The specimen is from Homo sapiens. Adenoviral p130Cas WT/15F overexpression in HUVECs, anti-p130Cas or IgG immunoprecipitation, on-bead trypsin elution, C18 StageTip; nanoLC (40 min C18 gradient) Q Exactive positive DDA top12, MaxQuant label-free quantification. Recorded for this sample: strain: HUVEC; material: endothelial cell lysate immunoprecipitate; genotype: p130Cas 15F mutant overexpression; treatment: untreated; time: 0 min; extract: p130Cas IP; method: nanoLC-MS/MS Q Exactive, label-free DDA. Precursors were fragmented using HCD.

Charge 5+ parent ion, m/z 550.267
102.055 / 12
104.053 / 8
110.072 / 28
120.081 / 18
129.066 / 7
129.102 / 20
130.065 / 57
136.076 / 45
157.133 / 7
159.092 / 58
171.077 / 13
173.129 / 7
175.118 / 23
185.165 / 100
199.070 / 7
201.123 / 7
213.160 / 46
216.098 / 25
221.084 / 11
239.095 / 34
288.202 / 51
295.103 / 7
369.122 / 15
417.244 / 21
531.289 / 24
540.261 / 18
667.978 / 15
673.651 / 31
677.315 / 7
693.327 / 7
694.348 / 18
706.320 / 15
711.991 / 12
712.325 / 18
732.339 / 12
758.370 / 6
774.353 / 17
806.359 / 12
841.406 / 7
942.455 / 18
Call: IVTNWDDMEKIWHHTFYNELR, probability 0.99
PTMs: none | Share of listed intensity explained: 70% | Cleavages seen: 12 of 20 | Observed mass: 2746.299 Da | Order not fixed by the main ion series: I1-V2, T3-W5, D7-K10, I11-H13
Interpreted peaks: 102.06 = imm(E), 104.05 = imm(M), 110.07 = imm(H), 120.08 = imm(F), 136.08 = imm(Y), 159.09 = imm(W), 175.12 = y1, 185.17 = a2, 201.12 = int(VT), 213.16 = b2, 216.10 = int(TN), 288.20 = y2, 417.24 = y3, 531.29 = y4, 540.26 = y8^2, 673.65 = y15^3, 677.32 = y5-NH3, 693.33 = y10-NH3^2, 694.35 = y5, 711.99 = y16^3, 712.33 = b6-NH3, 758.37 = y11^2, 841.41 = y6, 942.46 = y7